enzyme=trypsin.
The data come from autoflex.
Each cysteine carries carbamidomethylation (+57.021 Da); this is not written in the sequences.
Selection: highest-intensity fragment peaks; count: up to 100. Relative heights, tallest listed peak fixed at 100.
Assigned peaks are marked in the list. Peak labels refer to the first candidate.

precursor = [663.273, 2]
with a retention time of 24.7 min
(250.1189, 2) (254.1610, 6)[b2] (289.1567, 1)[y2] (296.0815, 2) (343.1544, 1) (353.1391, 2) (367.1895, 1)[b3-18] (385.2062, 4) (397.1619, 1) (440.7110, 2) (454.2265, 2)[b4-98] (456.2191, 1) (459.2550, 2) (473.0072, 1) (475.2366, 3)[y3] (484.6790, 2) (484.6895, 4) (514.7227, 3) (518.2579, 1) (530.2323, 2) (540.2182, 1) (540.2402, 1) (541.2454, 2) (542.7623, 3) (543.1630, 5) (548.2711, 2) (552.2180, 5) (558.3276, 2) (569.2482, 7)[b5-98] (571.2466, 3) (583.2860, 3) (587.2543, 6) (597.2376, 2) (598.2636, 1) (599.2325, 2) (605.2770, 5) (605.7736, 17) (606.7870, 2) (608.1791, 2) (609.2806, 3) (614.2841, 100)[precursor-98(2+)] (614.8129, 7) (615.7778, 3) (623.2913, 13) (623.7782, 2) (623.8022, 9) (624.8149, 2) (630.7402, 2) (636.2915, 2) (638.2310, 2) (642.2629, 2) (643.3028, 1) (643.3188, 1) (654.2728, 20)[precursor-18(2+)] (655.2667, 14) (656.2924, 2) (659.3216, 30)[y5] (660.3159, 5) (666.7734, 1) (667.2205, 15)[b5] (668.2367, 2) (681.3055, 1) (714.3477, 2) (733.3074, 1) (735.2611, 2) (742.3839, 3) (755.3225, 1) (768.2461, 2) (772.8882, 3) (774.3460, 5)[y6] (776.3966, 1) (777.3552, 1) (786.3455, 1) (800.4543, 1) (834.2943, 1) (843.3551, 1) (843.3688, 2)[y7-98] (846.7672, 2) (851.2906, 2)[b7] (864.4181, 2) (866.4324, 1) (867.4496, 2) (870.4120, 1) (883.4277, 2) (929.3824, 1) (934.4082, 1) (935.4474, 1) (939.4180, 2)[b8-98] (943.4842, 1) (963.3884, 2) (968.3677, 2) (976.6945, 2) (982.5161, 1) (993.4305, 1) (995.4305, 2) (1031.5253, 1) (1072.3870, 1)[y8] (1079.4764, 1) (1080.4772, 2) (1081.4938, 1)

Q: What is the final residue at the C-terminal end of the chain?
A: That is arginine (R).

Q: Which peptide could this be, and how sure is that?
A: {"RPMS(ph)DPSWNR": 0.98}

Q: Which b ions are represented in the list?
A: b2, b5 and b7.

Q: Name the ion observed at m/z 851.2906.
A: m/z 851.2906 is identified as b7, representing the first 7 residues (RPMSDPS), charge 1+.

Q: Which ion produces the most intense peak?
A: The ion at m/z 614.2841 is precursor-98(2+), corresponding to the whole peptide after loss of phosphoric acid.

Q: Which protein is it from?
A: GTPase-activating protein and VPS9 domain-containing protein 1 (GAPVD1, Q14C86), residues 911 to 920.